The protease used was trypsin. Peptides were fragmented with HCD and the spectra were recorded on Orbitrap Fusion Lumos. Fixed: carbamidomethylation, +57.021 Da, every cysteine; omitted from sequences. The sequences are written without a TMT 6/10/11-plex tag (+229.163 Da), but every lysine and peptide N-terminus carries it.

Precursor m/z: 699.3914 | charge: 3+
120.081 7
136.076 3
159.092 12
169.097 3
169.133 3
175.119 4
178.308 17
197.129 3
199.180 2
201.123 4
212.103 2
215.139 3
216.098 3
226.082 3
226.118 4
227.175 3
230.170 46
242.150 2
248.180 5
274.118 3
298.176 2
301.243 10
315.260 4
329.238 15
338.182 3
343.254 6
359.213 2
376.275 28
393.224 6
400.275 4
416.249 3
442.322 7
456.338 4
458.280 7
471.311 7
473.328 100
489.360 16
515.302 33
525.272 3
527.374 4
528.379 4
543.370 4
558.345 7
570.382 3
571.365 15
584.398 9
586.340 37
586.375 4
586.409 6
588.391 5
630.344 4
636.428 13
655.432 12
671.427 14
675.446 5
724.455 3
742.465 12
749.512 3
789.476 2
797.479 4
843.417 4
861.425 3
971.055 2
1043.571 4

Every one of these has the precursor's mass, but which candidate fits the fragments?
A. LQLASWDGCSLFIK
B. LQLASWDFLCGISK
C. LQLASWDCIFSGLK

Best fit: A

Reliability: 99%
Explained peaks: 120.081: imm. F, 159.092: imm. W, 230.170: cleaved tag, 315.260: a1, 343.254: b1, 376.275: y1, 471.311: b2, 489.360: y2, 584.398: b3, 636.428: y3, 655.432: b4, 724.455: b5-18, 742.465: b5, 749.512: y4, 1043.571: b7